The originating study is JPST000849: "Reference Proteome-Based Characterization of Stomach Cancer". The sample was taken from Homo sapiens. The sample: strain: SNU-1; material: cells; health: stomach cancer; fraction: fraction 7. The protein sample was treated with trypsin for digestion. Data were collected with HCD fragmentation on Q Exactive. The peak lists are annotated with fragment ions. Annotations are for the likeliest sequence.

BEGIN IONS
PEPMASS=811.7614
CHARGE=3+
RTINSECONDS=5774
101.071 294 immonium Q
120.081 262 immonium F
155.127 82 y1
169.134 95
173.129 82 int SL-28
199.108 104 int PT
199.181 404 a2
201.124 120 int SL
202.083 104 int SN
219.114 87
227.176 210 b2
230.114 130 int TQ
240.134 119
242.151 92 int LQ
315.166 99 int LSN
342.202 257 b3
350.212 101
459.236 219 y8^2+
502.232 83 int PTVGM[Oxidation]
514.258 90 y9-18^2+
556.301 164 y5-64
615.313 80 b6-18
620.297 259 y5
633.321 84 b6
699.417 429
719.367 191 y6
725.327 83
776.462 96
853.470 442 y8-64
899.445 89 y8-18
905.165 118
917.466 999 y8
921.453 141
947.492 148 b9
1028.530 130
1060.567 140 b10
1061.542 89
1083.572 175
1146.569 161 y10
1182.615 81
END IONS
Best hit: LLDFGSLSNLQVTQPTVGM[Oxidation]NFK[Label:13C(6)15N(2)]
Assignment confidence: 0.90
Competing matches: none close
Formula: C102[13C]6H173N25[15N]2O34S
Mass error: +5.0 ppm
Bond coverage: 10 of 21
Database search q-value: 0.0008
Protein: Small ribosomal subunit protein eS17 (RPS17, P08708)
Location: 108-129
Species: Homo sapiens
Measured neutral mass: 2432.262 Da
Residues the ladder does not order: F4-S6, L7-N9, Q11-V12, T13-Q14, P15-T16, G18-F21